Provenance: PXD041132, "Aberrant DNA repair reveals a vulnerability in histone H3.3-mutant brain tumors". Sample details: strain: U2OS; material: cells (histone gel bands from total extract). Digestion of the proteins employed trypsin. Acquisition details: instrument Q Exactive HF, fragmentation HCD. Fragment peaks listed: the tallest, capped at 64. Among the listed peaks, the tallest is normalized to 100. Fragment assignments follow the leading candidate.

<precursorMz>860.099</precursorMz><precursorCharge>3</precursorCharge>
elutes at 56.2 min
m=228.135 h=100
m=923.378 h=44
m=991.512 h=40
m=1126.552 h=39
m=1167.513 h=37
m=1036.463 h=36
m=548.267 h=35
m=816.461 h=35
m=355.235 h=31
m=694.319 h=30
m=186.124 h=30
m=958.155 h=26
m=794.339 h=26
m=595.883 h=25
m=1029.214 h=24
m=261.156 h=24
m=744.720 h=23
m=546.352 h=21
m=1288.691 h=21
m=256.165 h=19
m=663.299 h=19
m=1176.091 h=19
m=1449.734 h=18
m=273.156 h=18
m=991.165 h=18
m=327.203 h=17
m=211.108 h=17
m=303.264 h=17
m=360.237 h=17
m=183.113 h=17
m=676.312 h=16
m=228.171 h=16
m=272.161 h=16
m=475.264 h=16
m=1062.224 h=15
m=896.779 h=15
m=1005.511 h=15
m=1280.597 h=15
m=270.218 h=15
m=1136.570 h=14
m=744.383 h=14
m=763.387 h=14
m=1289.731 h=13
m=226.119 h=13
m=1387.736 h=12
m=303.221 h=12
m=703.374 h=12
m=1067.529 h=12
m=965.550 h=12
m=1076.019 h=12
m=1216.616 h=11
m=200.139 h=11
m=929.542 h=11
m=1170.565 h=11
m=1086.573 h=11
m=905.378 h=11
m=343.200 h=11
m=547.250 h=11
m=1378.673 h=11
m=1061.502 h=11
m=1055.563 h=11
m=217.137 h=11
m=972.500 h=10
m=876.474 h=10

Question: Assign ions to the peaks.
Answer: 261.156 y2 +NK, 548.267 y5 +GTE, 663.299 y6 +D, 794.339 y7 +M, 923.378 y8 +E, 1036.463 y9 +I, 1167.513 y10 +M, 1280.597 y11 +L, 1076.019 y18(2+), 1126.552 y19(2+) +T, 1176.091 y20(2+) +V, 228.135 b2 +LN, 327.203 b3 +V, 1055.563 b9, 905.378 y8-18, 211.108 b2-17, 200.139 a2

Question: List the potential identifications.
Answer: LNVTEQEKIDKLMIEMDGTENK
Conf.: high, 99%

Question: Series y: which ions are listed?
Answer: y2, y5, y6, y7, y8, y9, y10, y11, y18, y19 and y20.

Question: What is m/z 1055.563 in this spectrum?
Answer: At m/z 1055.563: b9, corresponding to the first 9 residues (LNVTEQEKI), charge 1+.